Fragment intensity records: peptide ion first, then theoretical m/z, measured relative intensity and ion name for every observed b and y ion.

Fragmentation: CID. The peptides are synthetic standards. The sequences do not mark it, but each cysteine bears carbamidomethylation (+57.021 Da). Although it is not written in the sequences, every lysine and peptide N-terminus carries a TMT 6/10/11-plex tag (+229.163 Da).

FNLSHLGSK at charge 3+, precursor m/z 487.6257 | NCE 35
317.210:0.01 = y4²⁺
376.276:0.08 = y1
377.239:0.04 = b1
385.740:0.15 = y5²⁺
414.732:1.00 = b5²⁺
463.308:0.16 = y2
471.274:0.67 = b6²⁺
499.785:0.13 = b7²⁺
520.329:0.93 = y3
543.301:0.05 = b8²⁺
604.366:0.05 = b3
633.413:0.33 = y4
691.398:0.24 = b4
828.457:0.07 = b5

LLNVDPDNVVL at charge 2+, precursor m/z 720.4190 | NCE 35
231.170:0.22 = y2
343.254:0.11 = b1
456.338:0.22 = b2
656.361:0.78 = y6
669.450:0.44 = b4
771.388:0.33 = y7
784.477:0.67 = b5
1110.599:0.22 = b8
1209.668:1.00 = b9

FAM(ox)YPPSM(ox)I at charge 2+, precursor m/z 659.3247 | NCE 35
279.137:0.04 = y2
377.239:0.03 = b1
448.276:0.02 = b2
463.222:0.04 = y4
560.275:0.82 = y5
595.311:0.11 = b3
723.338:0.06 = y6
758.374:1.00 = b4
855.427:0.06 = b5
870.374:0.02 = y7
941.411:0.04 = y8
1039.512:0.11 = b7
1186.547:0.01 = b8